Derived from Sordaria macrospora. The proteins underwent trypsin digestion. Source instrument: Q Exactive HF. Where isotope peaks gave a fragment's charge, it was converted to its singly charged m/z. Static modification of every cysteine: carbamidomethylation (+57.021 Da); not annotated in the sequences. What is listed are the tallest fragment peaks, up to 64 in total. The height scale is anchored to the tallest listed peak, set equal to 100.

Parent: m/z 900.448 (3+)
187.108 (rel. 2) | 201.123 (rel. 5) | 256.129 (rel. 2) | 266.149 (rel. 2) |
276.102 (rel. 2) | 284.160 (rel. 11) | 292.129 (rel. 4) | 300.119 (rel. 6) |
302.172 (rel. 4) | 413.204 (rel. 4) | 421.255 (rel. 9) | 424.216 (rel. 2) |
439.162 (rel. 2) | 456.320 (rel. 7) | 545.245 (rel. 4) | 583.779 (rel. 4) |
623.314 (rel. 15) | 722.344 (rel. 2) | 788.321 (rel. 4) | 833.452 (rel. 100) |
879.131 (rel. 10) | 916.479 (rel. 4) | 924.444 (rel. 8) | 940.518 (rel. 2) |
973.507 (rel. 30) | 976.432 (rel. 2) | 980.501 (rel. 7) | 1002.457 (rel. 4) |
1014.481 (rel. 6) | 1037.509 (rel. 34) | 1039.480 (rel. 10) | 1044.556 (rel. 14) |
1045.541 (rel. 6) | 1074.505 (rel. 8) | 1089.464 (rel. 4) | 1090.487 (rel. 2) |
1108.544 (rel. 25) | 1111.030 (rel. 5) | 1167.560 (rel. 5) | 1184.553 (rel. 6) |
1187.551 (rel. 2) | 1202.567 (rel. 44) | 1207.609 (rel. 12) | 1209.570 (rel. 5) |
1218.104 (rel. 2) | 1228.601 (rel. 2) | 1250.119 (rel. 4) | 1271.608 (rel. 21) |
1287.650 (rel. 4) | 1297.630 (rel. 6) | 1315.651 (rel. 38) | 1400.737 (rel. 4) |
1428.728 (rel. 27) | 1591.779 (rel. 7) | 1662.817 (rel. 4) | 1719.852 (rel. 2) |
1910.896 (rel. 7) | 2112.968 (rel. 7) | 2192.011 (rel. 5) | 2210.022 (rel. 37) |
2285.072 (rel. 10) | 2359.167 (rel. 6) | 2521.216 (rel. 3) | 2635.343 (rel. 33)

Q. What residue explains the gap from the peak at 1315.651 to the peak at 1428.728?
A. The two peaks differ by 113.077; this matches leucine or isoleucine (L/I), residue mass 113.084.

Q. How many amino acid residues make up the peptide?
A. A total of 24 residues.

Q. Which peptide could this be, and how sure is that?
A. ISTISDDRGQELLYAGM[Oxidation]PISDVFR 98%

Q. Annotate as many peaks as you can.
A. b2 201.123 | internal AGM[Oxidation] 276.102 | b3-18 284.160 | internal YAG 292.129 | b3 302.172 | internal PISD 413.204 | y3 421.255 | internal YAGM[Oxidation] 439.162 | y5 623.314 | y7 833.452 | y9-64 973.507 | y8 980.501 | y9 1037.509 | y10 1108.544 | b11-18 1184.553 | b11 1202.567 | y11-64 1207.609 | y22^2 1250.119 | y11 1271.608 | a12 1287.650 | b12-18 1297.630 | b12 1315.651 | a13 1400.737 | b13 1428.728 | b14 1591.779 | b15 1662.817 | b16 1719.852 | y20 2285.072

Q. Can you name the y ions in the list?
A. y3, y5, y7, y8, y9, y10, y11, y20 and y22.